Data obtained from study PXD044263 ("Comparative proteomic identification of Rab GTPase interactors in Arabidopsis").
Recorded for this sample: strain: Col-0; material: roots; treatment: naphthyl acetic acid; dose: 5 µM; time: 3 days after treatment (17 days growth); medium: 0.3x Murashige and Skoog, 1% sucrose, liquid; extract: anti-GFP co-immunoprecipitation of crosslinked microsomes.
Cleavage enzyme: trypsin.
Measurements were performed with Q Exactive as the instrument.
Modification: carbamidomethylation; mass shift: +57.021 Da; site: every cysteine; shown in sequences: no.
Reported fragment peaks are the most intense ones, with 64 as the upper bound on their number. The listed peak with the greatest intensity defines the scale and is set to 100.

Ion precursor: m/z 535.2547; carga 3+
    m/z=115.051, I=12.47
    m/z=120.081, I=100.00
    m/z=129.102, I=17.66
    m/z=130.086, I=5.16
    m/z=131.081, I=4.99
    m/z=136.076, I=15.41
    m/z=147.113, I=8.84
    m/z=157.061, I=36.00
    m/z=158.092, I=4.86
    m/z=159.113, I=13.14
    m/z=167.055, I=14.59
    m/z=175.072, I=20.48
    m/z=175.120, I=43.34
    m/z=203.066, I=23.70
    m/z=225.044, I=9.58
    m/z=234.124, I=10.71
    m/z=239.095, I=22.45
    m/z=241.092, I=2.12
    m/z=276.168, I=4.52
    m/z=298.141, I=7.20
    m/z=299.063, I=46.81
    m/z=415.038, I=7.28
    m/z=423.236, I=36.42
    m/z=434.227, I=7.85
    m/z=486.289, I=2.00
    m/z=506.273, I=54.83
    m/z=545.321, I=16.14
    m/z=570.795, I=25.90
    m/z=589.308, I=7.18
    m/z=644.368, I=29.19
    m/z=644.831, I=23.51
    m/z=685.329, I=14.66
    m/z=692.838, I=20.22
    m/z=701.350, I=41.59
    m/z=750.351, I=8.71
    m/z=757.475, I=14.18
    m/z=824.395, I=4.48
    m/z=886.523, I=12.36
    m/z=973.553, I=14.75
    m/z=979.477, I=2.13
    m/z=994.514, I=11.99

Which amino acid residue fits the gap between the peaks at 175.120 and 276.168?
Here the gap is 101.048, a match for threonine (T) with its residue mass of 101.048.

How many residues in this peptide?
13 amino acid residues.

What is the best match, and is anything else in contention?
SDNFEGLRFDFTR
Assignment confidence: 99%

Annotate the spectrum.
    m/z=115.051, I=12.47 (none)
    m/z=120.081, I=100.00 (F immonium)
    m/z=129.102, I=17.66 (none)
    m/z=130.086, I=5.16 (none)
    m/z=131.081, I=4.99 (none)
    m/z=136.076, I=15.41 (none)
    m/z=147.113, I=8.84 (none)
    m/z=157.061, I=36.00 (none)
    m/z=158.092, I=4.86 (y1-NH3)
    m/z=159.113, I=13.14 (none)
    m/z=167.055, I=14.59 (none)
    m/z=175.072, I=20.48 (a2)
    m/z=175.120, I=43.34 (y1)
    m/z=203.066, I=23.70 (b2)
    m/z=225.044, I=9.58 (none)
    m/z=234.124, I=10.71 (none)
    m/z=239.095, I=22.45 (none)
    m/z=241.092, I=2.12 (none)
    m/z=276.168, I=4.52 (y2)
    m/z=298.141, I=7.20 (none)
    m/z=299.063, I=46.81 (none)
    m/z=415.038, I=7.28 (none)
    m/z=423.236, I=36.42 (y3)
    m/z=434.227, I=7.85 (none)
    m/z=486.289, I=2.00 (none)
    m/z=506.273, I=54.83 (y8²⁺)
    m/z=545.321, I=16.14 (none)
    m/z=570.795, I=25.90 (y9²⁺)
    m/z=589.308, I=7.18 (none)
    m/z=644.368, I=29.19 (none)
    m/z=644.831, I=23.51 (none)
    m/z=685.329, I=14.66 (y5)
    m/z=692.838, I=20.22 (y11-NH3²⁺)
    m/z=701.350, I=41.59 (y11²⁺)
    m/z=750.351, I=8.71 (y12-NH3²⁺)
    m/z=757.475, I=14.18 (none)
    m/z=824.395, I=4.48 (none)
    m/z=886.523, I=12.36 (none)
    m/z=973.553, I=14.75 (none)
    m/z=979.477, I=2.13 (none)
    m/z=994.514, I=11.99 (y8-NH3)

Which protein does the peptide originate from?
Mitochondrial import receptor subunit TOM40-1 (TOM40-1, Q9LHE5), residues 47 to 59.

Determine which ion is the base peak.
m/z 120.081 is due to F immonium, that is, the immonium ion of phenylalanine.

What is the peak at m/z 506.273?
At m/z 506.273 the ion is y8²⁺, which denotes the last 8 residues (GLRFDFTR), charge 2+.